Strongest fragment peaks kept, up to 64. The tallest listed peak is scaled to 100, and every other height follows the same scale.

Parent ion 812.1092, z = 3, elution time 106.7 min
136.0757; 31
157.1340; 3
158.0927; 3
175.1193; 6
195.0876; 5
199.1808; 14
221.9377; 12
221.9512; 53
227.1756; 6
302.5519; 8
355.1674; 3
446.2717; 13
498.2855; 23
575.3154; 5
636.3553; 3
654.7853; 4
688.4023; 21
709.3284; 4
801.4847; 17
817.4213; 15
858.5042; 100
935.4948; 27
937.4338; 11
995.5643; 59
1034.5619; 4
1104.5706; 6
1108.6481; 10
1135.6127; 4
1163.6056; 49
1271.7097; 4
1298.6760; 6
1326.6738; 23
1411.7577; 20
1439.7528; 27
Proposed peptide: LLPRPENDVEYLHGILESIAR (confidence 99%)
Modifications: none
Formula: C109H176N30O33
Calculated mass: 2433.3016 Da
Precursor mass error: +1.7 ppm
Protein match: D-ribulose kinase (KK1_036168, A0A151RII2)
Protein positions: 344-364
Protein's organism: Cajanus cajan
Neutral mass: 2433.306 Da
Annotated peaks: imm(Y) = 136.08; y(1)-NH3 = 158.09; y(1) = 175.12; int(HG) = 195.09; a(2) = 199.18; b(2) = 227.18; y(4) = 446.27; y(9)++ = 498.29; y(5) = 575.32; y(11)++ = 636.36; y(6) = 688.40; int(PRPEND) = 709.33; y(7) = 801.48; b(14)++ = 817.42; y(8) = 858.50; b(8) = 935.49; y(9) = 995.56; b(9) = 1034.56; y(19)++ = 1104.57; y(10) = 1108.65; a(10) = 1135.61; b(10) = 1163.61; y(11) = 1271.71; a(11) = 1298.68; b(11) = 1326.67; a(12) = 1411.76; b(12) = 1439.75

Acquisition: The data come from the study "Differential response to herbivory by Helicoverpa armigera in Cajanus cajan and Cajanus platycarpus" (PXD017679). Species: Cajanus cajan. Conditions of this sample: material: leaf. Peptides were generated by digestion with trypsin. Spectra were acquired on Q Exactive HF.